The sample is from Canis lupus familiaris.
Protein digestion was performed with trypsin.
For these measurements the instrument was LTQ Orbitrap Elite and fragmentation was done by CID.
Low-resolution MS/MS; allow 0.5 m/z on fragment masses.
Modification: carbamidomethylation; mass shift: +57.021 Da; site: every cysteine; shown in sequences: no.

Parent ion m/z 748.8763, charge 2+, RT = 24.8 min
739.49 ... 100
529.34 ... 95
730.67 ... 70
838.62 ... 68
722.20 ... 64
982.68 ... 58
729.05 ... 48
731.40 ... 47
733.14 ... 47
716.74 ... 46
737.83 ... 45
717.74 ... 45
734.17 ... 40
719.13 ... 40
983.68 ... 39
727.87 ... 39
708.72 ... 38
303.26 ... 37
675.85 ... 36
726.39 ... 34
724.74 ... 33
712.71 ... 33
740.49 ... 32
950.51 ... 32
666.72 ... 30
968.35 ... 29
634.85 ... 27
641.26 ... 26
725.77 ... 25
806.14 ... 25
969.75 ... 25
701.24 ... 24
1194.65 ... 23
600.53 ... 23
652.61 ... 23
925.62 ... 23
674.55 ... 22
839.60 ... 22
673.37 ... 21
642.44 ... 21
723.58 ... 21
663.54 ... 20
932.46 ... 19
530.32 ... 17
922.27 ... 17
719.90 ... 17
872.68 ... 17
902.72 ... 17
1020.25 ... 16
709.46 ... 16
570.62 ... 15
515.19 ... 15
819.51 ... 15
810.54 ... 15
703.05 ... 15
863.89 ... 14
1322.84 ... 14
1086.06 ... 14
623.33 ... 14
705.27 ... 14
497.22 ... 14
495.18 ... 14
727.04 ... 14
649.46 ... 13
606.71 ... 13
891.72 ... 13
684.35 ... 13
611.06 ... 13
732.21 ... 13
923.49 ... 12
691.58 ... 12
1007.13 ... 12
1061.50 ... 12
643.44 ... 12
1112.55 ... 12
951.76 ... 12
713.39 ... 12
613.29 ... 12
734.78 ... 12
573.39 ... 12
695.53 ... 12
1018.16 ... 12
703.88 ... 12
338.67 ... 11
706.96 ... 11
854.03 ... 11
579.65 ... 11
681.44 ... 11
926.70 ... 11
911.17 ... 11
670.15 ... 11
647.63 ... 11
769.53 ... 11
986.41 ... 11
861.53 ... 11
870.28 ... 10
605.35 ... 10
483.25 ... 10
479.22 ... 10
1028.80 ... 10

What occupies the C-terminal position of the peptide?
Arginine (R).

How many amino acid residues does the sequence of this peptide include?
Length: 17 residues.

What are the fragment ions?
303.26	y2
497.22	b8-18
515.19	b8
529.34	y4
530.32	y4 iso1
641.26	b10-18
663.54	y14^2+
838.62	y7
839.60	y7 iso1
925.62	y8
926.70	y8 iso1
950.51	b13-18
982.68	y9
983.68	y9 iso1
1194.65	b15
1322.84	b16

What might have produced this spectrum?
{"GGGGGGGDGSPVLPEKR": "confident"}

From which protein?
ARF like GTPase 6 interacting protein 6 (ARL6IP6, A0A8I3NH78), residues 74 to 90.

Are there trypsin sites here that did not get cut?
1 altogether: after K16.

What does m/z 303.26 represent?
m/z 303.26 is y2: the last 2 residues (KR), charge 1+.

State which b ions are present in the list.
b8, b15 and b16.